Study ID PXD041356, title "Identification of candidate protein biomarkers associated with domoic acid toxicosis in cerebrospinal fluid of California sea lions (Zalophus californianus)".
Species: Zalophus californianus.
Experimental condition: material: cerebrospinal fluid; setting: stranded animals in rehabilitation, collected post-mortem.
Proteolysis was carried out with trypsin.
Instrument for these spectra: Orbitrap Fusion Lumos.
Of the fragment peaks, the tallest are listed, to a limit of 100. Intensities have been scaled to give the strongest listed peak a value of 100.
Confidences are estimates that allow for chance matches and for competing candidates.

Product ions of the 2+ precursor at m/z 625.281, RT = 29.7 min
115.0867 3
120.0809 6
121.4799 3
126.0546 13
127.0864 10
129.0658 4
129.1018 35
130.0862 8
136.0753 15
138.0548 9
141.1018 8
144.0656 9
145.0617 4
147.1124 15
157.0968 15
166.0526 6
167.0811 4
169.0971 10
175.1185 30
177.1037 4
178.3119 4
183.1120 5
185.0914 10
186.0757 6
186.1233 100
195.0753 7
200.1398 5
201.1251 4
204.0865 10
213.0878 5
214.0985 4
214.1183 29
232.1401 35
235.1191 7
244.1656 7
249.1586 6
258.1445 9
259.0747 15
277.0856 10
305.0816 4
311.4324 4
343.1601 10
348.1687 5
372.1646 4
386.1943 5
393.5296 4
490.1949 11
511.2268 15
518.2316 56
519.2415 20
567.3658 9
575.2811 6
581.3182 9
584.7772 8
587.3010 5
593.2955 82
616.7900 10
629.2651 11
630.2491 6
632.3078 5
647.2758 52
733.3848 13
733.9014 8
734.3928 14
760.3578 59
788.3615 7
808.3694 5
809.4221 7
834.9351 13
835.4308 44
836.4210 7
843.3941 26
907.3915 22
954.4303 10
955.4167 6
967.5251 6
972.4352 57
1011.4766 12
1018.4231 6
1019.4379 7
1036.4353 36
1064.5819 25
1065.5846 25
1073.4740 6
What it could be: {"NVEM[+15.9949]LEGNDGR": "very strong"}
PTMs: oxidation on M4
Chemical formula: C48H80N16O21S
Theoretical neutral mass: 1248.5405 Da
Share of listed intensity explained: 43%
Bonds covered: 7 of 10
Protein match: hexokinase (HK1, A0A6J2DCL2)
Organism: Zalophus californianus
Measured neutral mass: 1248.547 Da
Order not fixed by the main ion series: N1-V2, G7-D9
Identified fragments: y1 = 175.1185, a2 = 186.1233, b2 = 214.1183, y2 = 232.1401, b3 = 343.1601, b4 = 490.1949, y5 = 518.2316, y6-H2O = 629.2651, y6-NH3 = 630.2491, y6 = 647.2758, y7 = 760.3578, y8-CH4SO = 843.3941, y8 = 907.3915, y9-CH4SO = 972.4352, y9 = 1036.4353